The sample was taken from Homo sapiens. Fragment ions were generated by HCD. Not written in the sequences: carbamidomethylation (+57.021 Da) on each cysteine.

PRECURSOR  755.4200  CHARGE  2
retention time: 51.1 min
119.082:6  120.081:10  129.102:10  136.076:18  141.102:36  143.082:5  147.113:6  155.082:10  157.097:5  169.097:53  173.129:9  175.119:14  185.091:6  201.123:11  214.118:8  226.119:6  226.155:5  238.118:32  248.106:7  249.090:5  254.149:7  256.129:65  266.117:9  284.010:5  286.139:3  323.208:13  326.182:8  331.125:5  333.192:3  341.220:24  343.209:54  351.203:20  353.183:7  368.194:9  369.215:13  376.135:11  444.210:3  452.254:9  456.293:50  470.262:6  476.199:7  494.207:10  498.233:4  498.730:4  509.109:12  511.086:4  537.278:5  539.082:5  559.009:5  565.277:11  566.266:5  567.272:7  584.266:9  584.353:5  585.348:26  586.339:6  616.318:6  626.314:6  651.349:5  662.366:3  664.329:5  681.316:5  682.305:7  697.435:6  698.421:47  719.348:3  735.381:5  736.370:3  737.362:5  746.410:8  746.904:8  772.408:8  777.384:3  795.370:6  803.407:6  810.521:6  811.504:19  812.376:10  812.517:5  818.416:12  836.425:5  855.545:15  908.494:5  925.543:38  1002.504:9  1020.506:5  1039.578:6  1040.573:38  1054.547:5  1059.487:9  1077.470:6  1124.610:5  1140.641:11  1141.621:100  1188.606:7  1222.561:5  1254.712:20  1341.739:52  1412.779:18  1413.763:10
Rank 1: PASITDNLLQ[Deamidated]LPAR
Chance of being right: 85%
Competing matches: PASITDN[Deamidated]LLQLPAR (15%)
The fragments leave the site open.
Mods: deamidation on Q10 | Theoretical neutral mass: 1508.8199 Da | Precursor error: +3.7 ppm | Explained intensity: 61% | Bond coverage: 11 of 13 | Protein's organism: Homo sapiens | Neutral mass: 1508.825 Da
Ion assignments (best match):
| m/z | ion |
|---|---|
| 141.102 | a2 |
| 169.097 | b2 |
| 173.129 | int(SI-CO) |
| 175.119 | y1 |
| 201.123 | int(SI) |
| 238.118 | b3-H2O |
| 256.129 | b3 |
| 326.182 | y3-NH3 |
| 331.125 | int(TDN) |
| 341.220 | a4 |
| 343.209 | y3 |
| 351.203 | b4-H2O |
| 369.215 | b4 |
| 444.210 | int(ITDN) |
| 452.254 | b5-H2O |
| 456.293 | y4 |
| 470.262 | b5 |
| 662.366 | y12-H2O++ |
| 681.316 | b7-H2O |
| 682.305 | b7-NH3 |
| 698.421 | y6 |
| 746.410 | precursor-H2O++ |
| 746.904 | precursor-NH3++ |
| 811.504 | y7 |
| 925.543 | y8 |
| 1040.573 | y9 |
| 1054.547 | b10 |
| 1141.621 | y10 |
| 1254.712 | y11 |
| 1341.739 | y12 |
| 1412.779 | y13 |